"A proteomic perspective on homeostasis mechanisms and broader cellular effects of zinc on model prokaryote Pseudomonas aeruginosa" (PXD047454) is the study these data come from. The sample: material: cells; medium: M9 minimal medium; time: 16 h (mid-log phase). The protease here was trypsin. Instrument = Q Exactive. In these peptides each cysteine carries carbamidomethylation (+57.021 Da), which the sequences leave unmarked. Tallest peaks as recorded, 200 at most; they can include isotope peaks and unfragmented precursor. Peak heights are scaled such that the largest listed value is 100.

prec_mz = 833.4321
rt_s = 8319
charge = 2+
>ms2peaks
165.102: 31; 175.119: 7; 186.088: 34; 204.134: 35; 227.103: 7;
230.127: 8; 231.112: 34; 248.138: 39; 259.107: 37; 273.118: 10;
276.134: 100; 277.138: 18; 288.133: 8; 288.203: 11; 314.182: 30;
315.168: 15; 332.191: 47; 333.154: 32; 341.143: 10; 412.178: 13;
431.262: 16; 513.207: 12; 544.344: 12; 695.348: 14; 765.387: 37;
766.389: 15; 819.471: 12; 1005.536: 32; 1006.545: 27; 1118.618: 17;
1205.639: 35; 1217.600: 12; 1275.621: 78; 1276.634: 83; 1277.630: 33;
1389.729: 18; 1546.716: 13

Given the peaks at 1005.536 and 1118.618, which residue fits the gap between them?
The interval measures 113.082 and matches leucine or isoleucine (L/I), residue mass 113.084.

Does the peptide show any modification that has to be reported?
None to report.

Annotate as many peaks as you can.
186.088 (internal GQ) | 204.134 (y2) | 248.138 (a2) | 259.107 (b2-NH3) | 273.118 (internal GQS) | 276.134 (b2) | 277.138 (b2 13C) | 314.182 (y3-H2O) | 315.168 (y3-NH3) | 332.191 (y3) | 333.154 (b3) | 431.262 (y4) | 544.344 (y5) | 819.471 (y7) | 1005.536 (y9) | 1006.545 (y9 13C) | 1118.618 (y10) | 1205.639 (y11) | 1217.600 (b11-H2O)

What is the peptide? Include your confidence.
1. QFGQSIGEFQLVQGK | 99%

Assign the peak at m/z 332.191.
m/z 332.191 is assigned as y3, that is, the last 3 residues (QGK), charge 1+.